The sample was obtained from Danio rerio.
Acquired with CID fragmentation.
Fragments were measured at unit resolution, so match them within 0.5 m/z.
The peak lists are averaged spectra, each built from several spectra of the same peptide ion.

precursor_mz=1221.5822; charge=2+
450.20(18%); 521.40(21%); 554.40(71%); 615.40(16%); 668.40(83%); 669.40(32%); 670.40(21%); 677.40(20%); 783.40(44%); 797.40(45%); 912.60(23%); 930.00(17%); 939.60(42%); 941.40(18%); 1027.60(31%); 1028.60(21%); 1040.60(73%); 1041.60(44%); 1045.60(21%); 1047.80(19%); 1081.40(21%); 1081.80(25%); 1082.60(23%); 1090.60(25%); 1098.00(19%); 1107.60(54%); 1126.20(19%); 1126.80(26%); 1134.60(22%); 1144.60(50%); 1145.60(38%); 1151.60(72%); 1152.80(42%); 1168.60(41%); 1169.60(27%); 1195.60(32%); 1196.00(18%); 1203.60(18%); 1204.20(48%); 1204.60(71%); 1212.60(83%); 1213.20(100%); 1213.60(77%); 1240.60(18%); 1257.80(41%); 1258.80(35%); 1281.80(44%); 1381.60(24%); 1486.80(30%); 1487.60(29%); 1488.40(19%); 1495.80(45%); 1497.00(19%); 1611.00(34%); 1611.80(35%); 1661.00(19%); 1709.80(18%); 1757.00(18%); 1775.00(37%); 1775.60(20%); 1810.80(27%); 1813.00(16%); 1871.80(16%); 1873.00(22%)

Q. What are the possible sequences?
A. QTPTGFTVDDVIQTGVDNPGHPF
Est. probability: 99%

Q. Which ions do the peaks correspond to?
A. 1212.60 precursor-H2O(2+), 668.40 y6, 1040.60 y10, 554.40 y5, 1144.60 b11-NH3, 1495.80 y14, 1041.60 y10 iso1, 1281.80 y12, 783.40 y7, 939.60 y9, 1168.60 y11, 1145.60 b11-NH3 iso1, 1775.00 b17, 1611.80 y15 iso1, 1611.00 y15, 669.40 y6 iso1, 1486.80 b14-NH3, 1169.60 y11 iso1, 1090.60 b21(2+), 1045.60 b10-NH3, 1497.00 y14 iso1, 1757.00 b17-H2O, 1709.80 y16, 615.40 b6-NH3

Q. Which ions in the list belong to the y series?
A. y5, y6, y7, y9, y10, y11, y12, y14, y15 and y16.